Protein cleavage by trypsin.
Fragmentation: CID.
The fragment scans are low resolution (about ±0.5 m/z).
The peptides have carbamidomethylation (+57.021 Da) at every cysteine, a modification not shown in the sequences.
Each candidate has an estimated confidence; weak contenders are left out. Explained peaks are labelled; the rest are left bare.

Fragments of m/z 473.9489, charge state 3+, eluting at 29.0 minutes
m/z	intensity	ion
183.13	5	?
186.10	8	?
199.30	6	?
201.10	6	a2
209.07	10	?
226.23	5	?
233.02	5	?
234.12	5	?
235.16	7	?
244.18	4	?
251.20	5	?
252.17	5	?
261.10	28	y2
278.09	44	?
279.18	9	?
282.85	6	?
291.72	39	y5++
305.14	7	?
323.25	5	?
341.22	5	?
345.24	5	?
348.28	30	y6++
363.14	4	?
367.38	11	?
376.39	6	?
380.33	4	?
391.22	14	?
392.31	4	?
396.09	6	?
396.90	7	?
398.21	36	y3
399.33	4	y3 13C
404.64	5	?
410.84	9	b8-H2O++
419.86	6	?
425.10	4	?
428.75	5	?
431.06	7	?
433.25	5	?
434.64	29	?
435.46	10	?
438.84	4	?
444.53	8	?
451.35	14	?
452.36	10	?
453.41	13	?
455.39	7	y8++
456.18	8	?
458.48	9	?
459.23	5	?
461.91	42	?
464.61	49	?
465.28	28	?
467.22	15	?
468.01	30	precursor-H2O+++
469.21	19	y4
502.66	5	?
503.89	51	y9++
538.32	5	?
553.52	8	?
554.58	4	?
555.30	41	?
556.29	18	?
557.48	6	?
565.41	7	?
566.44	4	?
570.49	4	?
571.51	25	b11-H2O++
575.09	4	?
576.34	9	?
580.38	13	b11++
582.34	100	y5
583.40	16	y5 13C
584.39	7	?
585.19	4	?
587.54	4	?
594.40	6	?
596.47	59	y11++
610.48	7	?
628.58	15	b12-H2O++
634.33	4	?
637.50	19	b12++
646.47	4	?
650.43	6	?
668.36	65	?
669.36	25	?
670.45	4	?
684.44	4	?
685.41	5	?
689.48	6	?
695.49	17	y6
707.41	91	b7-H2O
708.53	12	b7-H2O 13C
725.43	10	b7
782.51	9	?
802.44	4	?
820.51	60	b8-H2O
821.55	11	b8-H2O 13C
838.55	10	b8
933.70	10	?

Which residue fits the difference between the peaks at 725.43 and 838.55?
Gap 113.12: leucine or isoleucine (L/I), residue mass 113.08.

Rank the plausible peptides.
- EVGKPTLIIAHNK (0.99)

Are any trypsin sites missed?
No missed cleavages.

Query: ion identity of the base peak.
m/z 582.34 represents y5, namely the last 5 residues (IAHNK), charge 1+.

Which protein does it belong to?
UvrABC system protein B (uvrB, P67424), residues 59 to 71.

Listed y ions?
y2, y3, y4, y5, y6, y8, y9 and y11.